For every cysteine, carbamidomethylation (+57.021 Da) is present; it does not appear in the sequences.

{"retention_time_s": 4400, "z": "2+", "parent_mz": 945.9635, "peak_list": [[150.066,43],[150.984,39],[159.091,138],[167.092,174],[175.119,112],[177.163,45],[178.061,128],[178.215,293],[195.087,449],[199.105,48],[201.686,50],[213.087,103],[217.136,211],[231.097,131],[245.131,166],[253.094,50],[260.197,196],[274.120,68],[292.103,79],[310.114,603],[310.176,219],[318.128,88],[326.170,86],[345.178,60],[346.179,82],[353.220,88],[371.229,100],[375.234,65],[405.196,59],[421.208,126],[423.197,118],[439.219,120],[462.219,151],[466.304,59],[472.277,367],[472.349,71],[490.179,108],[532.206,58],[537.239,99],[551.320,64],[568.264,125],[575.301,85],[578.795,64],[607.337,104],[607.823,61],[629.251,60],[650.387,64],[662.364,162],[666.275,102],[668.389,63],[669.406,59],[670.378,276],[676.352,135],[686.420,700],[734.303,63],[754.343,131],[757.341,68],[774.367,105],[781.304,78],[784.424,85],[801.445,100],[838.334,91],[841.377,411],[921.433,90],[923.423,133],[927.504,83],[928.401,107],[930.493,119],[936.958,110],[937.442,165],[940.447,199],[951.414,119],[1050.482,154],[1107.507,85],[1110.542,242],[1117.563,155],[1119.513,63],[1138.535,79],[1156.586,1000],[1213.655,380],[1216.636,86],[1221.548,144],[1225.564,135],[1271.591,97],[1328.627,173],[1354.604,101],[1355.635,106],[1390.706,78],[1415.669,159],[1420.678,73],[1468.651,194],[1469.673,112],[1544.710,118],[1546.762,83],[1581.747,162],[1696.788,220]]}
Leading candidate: KTDNSEVFWNPTPDIK
Confidence: high, 99%
Modified residues: none; Molecular formula: C85H127N21O28; Error: -1.8 ppm; Share of listed intensity explained: 17%; Protein: Oxysterol-binding protein-related protein 8 (OSBPL8, Q9BZF1); Species: Homo sapiens; Order not fixed by the main ion series: K1-D3, N4-E6, P11-T12, P13-D14, I15-K16
Ion assignments: 260.197 y2; 472.277 y4; 670.378 y6; 784.424 y7; 1117.563 y9; 1216.636 y10; 1546.762 y13; 345.178 b3; 774.367 b7; 921.433 b8; 1107.507 b9; 1221.548 b10; 1415.669 y12-NH3; 757.341 b7-NH3; 936.958 prec-H2O++; 937.442 prec-NH3++; 159.091 Imm-W
Apparently also in the isolation window: GHDLNEDGLVSWEEYK [z=2] - 195.087 b2; 310.114 b3; 310.176 y2; 423.197 b4; 439.219 y3; 537.239 b5; 568.264 y4; 754.343 y5; 838.334 b8; 841.377 y6; 940.447 y7; 951.414 b9; 1050.482 b10; 1110.542 y9; 1468.651 y12; 1581.747 y13

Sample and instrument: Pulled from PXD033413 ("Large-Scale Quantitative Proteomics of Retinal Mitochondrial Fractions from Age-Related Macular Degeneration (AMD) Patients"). Source organism: Homo sapiens. Recorded for this sample: material: retinal pigment epithelium, organelle-enriched fraction; clinical group: early AMD (Minnesota Grading System stage 2). The protein sample was treated with trypsin for digestion. For these measurements the instrument was Orbitrap Fusion Lumos.